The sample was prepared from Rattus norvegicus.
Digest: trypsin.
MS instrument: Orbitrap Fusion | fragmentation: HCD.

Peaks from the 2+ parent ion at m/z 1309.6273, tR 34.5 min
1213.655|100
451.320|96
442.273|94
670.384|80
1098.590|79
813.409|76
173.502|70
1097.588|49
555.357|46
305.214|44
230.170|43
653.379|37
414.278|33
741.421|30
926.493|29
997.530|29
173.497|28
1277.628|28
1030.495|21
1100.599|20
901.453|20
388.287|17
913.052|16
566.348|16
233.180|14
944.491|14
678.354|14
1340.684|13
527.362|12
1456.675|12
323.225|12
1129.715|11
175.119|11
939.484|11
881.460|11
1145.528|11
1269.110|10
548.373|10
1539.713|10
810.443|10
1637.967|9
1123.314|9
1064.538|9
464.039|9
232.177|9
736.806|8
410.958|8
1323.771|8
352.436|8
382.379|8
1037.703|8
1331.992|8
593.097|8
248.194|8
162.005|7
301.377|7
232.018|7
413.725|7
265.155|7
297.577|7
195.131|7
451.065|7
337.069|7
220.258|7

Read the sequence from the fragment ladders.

Precursor neutral mass is 2617.240 Da (m/z 1309.6273, charge state 2+).

y-ion ladder, read starting at the C-terminus, from H2O plus a proton (19.018):
y1 451.320: +432.302 = K(+304.21)
y2 566.348: +115.028 = D
y3 653.379: +87.031 = S
y4 813.409: +160.030 = C(+57.02)
y5 926.493: +113.084 = L/I
y6 997.530: +71.037 = A
y 1340.684: +343.154 = a gap, not read here
Remainder from the last y ion to MH+: 1277.56 = a gap, not read here

b ladder (N-terminus first), start = proton (1.007):
b1 442.273: +441.266 = H with the terminal +304.21
b2 555.357: +113.084 = L/I
b3 670.384: +115.027 = D
b4 741.421: +71.037 = A
b5 901.453: +160.032 = C(+57.02)
b6 1030.495: +129.042 = E

Given the precursor mass, the b ion at 1030.495 and the y ion at 1340.684 break bonds that are 248.08 apart: a gap consistent with M(+15.99) + T

The steps fix [TMTpro]-HLDAC[Carbamidomethyl]E[gap 248.08][gap 343.154]ALC[Carbamidomethyl]SDK[TMTpro], where a mass stands for residues that they leave open. Any L could be I.

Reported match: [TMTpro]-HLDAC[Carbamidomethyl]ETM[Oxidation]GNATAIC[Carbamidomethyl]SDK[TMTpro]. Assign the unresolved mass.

The gap of 248.08 is TM[Oxidation], calculated 248.083.
The gap of 343.154 is GNAT, calculated 343.149.
The whole peptide comes to 2617.243 Da, against 2617.240 measured.

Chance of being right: 0.99
Peak annotations: tag ion 305.214 | a1 414.278 | b1 442.273 | y1 451.320 | a2 527.362 | b2 555.357 | y2 566.348 | y3 653.379 | b3 670.384 | b4 741.421 | y4 813.409 | b5 901.453 | y5 926.493 | y6 997.530 | b6 1030.495 | precursor-CH4SO++ 1277.628 | y10 1340.684 | b11-CH4SO 1456.675